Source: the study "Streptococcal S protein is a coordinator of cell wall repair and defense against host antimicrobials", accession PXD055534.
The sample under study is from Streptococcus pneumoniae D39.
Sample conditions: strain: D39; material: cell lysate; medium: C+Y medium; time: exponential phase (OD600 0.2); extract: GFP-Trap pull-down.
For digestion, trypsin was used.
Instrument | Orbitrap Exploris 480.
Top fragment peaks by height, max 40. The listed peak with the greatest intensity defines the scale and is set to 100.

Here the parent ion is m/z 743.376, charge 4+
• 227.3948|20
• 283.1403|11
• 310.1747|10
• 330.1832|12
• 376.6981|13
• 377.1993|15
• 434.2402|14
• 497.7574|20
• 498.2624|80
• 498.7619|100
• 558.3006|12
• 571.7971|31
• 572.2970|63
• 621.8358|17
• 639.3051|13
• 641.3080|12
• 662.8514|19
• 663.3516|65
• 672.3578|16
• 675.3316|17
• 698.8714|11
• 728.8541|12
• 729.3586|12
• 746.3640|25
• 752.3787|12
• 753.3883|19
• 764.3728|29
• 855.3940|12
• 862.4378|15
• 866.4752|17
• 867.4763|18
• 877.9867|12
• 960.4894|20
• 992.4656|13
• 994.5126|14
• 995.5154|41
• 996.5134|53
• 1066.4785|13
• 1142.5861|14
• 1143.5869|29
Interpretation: HLEFFNTHPYVAAPVMGVTLALEEER
Match probability: 0.60
Also possible: something else, 0.40
Fragment ions: y5 = 675.3316 | y6 = 746.3640 | y8 = 960.4894 | b12(2+) = 728.8541 | b13(2+) = 764.3728 | b15(2+) = 862.4378 | b12(2+) M+1 = 729.3586